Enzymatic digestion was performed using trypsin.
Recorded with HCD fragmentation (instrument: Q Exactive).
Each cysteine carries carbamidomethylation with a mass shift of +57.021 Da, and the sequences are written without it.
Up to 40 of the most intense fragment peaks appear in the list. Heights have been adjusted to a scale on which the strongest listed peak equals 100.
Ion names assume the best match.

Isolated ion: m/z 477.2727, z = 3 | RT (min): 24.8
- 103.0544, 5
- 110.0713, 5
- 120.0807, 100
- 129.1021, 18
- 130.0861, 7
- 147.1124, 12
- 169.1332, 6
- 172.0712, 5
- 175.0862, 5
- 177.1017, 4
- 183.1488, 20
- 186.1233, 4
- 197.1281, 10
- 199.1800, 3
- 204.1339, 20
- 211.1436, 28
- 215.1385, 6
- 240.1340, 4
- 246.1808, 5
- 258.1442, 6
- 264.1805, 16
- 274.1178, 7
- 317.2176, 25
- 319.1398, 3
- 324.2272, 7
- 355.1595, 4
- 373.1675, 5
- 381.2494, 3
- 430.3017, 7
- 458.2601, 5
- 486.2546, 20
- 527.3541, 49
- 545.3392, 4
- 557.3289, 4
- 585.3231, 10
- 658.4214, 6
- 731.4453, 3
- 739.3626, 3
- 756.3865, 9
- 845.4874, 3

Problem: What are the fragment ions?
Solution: 147.11 y1+ +K, 204.13 y2+ +G, 317.22 y3+ +L, 430.30 y4+ +L, 527.35 y5+ +P, 264.18 y5++, 731.45 y7+ +GF, 845.49 y8+ +N, 258.14 b2+ +KE, 373.17 b3+ +D, 486.25 b4+ +I, 585.32 b5+ +V, 756.39 b7+ +NG, 129.10 y1-H2O+, 130.09 y1-NH3+, 186.12 y2-H2O+, 240.13 b2-H2O+, 355.16 b3-H2O+, 739.36 b7-NH3+, 458.26 a4+, 557.33 a5+, 172.07 internal NG, 183.15 internal PL-CO, 211.14 internal PL, 319.14 internal NGF, 324.23 internal PLL, 381.25 internal PLLG, 120.08 immonium F

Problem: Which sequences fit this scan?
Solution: KEDIVNGFPLLGK
Confidence in the match: 0.99
Also possible: none close

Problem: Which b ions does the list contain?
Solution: b2, b3, b4, b5 and b7.

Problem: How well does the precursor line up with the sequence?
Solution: Error -1.0 ppm vs. calculated m/z 477.2732.

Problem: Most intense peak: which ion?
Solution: The peak at m/z 120.0807 is immonium F: the immonium ion of phenylalanine.

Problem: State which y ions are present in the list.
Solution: y1, y2, y3, y4, y5, y7 and y8.